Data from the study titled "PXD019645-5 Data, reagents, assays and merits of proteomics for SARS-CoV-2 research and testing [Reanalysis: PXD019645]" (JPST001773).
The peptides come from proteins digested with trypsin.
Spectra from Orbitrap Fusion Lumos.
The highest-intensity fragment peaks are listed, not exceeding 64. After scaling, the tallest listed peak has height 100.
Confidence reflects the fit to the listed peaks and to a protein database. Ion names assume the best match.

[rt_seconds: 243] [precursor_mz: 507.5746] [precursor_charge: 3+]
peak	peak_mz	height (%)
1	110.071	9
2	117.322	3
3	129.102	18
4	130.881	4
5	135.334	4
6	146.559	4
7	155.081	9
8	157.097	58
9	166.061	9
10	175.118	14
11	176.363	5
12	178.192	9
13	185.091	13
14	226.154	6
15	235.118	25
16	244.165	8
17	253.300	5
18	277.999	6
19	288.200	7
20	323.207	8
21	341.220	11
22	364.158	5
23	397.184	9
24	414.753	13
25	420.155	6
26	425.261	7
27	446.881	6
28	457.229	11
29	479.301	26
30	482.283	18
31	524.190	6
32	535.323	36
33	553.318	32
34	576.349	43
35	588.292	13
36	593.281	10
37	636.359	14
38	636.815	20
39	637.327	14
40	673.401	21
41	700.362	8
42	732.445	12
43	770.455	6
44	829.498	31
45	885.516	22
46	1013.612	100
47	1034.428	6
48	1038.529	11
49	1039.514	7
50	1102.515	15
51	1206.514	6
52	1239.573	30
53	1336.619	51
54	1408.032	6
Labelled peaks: {"110.071": "imm H", "157.097": "a2+", "175.118": "y1+", "185.091": "b2+", "288.200": "y2+", "425.261": "y3+", "482.283": "y4+", "524.190": "int PHC[Carbamidomethyl]E", "553.318": "y5+", "636.359": "y6-CH4SO+", "700.362": "y6+", "1102.515": "y9+", "1239.573": "y10+", "1336.619": "y11+"}
First choice: SPPHC[Carbamidomethyl]ELM[Oxidation]AGHLR
Match confidence: 0.99
PTMs: carbamidomethylation on C5 and oxidation on M8
Molecular formula: C63H101N21O19S2
Mass error: -0.3 ppm
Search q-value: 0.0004
Observed mass: 1519.702 Da